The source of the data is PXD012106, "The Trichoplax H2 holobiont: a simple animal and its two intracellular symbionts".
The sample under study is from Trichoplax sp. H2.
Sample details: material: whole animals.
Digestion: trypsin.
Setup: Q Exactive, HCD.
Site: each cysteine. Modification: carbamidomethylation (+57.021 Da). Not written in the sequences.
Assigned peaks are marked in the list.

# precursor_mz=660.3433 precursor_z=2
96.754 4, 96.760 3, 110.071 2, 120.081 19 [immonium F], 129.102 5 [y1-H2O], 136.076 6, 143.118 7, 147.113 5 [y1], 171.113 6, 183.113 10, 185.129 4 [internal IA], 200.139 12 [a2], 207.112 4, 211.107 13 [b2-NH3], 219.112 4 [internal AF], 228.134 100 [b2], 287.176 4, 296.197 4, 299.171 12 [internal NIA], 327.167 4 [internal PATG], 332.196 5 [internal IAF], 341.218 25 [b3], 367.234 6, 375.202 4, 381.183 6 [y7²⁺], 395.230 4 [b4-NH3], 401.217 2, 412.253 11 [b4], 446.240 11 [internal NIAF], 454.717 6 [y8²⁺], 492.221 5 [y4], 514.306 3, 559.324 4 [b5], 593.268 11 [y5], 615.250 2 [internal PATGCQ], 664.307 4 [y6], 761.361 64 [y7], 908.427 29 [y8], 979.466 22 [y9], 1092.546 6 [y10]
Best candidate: LNIAFPATGCQK
Reliability: very strong, 99%
Elemental formula: C58H94N16O17S
Monoisotopic mass: 1318.6704 Da
Mass error: +1.3 ppm
Source protein: 40S ribosomal protein S6 (TRIADDRAFT_63768, B3RSK1)
Location: 41-52
Residues whose order the peaks leave open: L1-N2, G9-Q11